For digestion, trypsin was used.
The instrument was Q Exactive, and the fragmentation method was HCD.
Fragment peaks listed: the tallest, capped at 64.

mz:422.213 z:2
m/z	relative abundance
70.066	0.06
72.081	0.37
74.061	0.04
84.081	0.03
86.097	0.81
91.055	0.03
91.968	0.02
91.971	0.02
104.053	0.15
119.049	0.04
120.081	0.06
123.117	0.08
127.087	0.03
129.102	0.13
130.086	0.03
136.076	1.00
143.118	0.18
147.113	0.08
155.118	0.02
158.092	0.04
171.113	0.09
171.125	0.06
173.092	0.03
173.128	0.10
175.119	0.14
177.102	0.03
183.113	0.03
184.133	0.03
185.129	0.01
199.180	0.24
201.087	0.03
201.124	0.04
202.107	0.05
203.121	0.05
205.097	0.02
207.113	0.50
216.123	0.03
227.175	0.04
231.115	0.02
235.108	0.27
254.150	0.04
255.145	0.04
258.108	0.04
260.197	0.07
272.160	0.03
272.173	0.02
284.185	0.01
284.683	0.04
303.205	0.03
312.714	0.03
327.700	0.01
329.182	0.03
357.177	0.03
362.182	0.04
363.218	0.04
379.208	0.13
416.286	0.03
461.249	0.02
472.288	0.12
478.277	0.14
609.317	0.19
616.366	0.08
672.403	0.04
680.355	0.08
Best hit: YAMVGFR (99%)
Modified residues: none; Formula: C39H58N10O9S; Monoisotopic mass: 842.4109 Da; Cleavages seen: 5 of 6; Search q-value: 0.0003; Observed mass: 842.411 Da; Order not fixed by the main ion series: G5-F6
Peak identities: imm V at 72.081, imm M at 104.053, imm F at 120.081, imm Y at 136.076, y1-17 at 158.092, y1 at 175.119, int(GF-28) at 177.102, int(MV-28) at 203.121, int(GF) at 205.097, a2 at 207.113, int(MV) at 231.115, b2 at 235.108, y3-17 at 362.182, y3 at 379.208, y4-17 at 461.249, y4 at 478.277, y5 at 609.317, y6 at 680.355